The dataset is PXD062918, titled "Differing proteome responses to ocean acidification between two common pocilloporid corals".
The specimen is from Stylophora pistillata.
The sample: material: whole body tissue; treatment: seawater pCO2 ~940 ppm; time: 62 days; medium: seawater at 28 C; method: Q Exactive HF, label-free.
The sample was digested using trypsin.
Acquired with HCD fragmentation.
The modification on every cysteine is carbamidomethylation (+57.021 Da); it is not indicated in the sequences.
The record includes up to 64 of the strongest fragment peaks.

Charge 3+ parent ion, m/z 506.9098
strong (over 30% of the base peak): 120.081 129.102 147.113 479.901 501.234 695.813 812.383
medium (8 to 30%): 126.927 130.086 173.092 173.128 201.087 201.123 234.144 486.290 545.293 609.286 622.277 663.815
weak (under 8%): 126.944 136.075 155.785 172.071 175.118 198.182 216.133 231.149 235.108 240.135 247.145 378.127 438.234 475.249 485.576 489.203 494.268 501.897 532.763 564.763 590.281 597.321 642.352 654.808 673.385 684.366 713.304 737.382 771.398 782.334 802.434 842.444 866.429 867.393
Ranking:
#1 KFDDFEKDM[+15.9949]ISK (almost certain, 99%)
Elemental formula: C67H103N15O23S
Precursor error: +0.2 ppm
Backbone bonds with an ion: 9 of 11
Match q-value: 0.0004
Peak labels: 129.102 is y1-H2O | 695.813 is y11++ | 120.081 is imm. F | 501.234 is prec-NH3+++ | 147.113 is y1 | 663.815 is y11-CH4SO++ | 234.144 is y2 | 130.086 is y1-NH3 | 609.286 is y5 | 622.277 is y10++ | 545.293 is y5-CH4SO | 590.281 is y10-CH4SO++ | 485.576 is prec-CH4SO+++ | 737.382 is y6 | 216.133 is y2-H2O | 378.127 is internal FDD | 802.434 is y7-CH4SO | 782.334 is b6 | 866.429 is y7 | 564.763 is y9++ | 489.203 is b4-NH3 | 673.385 is y6-CH4SO | 494.268 is y4 | 532.763 is y9-CH4SO++